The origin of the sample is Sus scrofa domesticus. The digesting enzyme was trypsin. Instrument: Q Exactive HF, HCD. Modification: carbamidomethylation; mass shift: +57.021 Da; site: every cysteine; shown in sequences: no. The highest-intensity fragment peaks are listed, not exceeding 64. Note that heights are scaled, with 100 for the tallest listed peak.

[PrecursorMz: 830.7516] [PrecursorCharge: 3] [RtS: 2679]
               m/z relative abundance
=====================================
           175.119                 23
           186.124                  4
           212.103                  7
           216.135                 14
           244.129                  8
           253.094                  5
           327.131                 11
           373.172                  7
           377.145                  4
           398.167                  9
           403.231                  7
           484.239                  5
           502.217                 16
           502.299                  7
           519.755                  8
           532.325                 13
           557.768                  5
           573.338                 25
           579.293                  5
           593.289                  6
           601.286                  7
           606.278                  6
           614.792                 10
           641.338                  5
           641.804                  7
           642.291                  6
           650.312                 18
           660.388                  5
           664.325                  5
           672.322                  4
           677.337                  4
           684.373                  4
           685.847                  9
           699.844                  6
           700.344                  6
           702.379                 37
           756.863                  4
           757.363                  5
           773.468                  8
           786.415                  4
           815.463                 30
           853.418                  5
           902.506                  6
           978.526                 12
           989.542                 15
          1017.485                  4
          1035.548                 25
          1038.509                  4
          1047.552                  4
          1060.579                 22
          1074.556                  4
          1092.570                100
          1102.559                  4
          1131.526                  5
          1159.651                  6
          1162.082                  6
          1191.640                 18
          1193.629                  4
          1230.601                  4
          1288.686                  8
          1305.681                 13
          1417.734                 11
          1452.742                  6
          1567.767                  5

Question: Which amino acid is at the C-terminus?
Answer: Arginine, R.

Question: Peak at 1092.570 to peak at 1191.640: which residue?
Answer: The distance between the peaks is 99.070, which fits the residue mass of valine (V), 99.068.

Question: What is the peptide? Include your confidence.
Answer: APNDFKLHDFNVGGYIEAVLDR (confident)

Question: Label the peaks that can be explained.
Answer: y1 175.119, int PN 212.103, int HD 253.094, int PND 327.131, int NDF 377.145, b4 398.167, y3 403.231, y4 502.299, b9 2+ 519.755, y5 573.338, b10 2+ 593.289, b11-NH3 2+ 641.804, b11 2+ 650.312, y6-H2O 684.373, b12 2+ 699.844, b12 2+ 13C 700.344, y6 702.379, b14 2+ 756.863, b14 2+ 13C 757.363, b7 786.415, y7 815.463, y8 978.526, y9 1035.548, b9 1038.509, y10-H2O 1074.556, y10 1092.570, y11 1191.640, y12 1305.681, y13 1452.742, y14 1567.767